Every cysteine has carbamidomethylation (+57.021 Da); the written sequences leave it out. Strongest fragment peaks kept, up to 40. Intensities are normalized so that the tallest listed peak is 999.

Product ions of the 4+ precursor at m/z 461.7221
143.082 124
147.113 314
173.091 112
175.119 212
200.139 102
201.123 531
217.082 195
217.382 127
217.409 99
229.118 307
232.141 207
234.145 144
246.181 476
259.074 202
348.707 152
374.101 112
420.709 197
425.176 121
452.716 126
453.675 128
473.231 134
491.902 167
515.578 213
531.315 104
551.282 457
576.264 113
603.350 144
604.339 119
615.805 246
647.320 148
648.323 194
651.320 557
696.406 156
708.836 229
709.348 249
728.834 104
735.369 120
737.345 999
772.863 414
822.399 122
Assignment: VEAAGDAEGHRNYLEGR
Match probability: 0.99
Mods: none | Calculated monoisotopic mass: 1842.8609 Da | Precursor neutral mass: 1842.859 Da | Order taken from the database: V1-E2, G9-E15
Fragment matches:
y13++: 737.345
y11++: 651.320
a2+: 201.123
y9++: 551.282
y14++: 772.863
b2+: 229.118
y10++: 615.805
y12++: 708.836
y14+++: 515.578
y1+: 175.119
y2+: 232.141
y13+++: 491.902
int AA: 143.082
y13-NH3++: 728.834

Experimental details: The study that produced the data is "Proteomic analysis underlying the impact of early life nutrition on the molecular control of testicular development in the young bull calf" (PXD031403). The analysed material came from Bos taurus. Experimental condition: material: testes parenchyma. The enzyme used for digestion was trypsin. Instrument used: Q Exactive. Fragmentation used: HCD.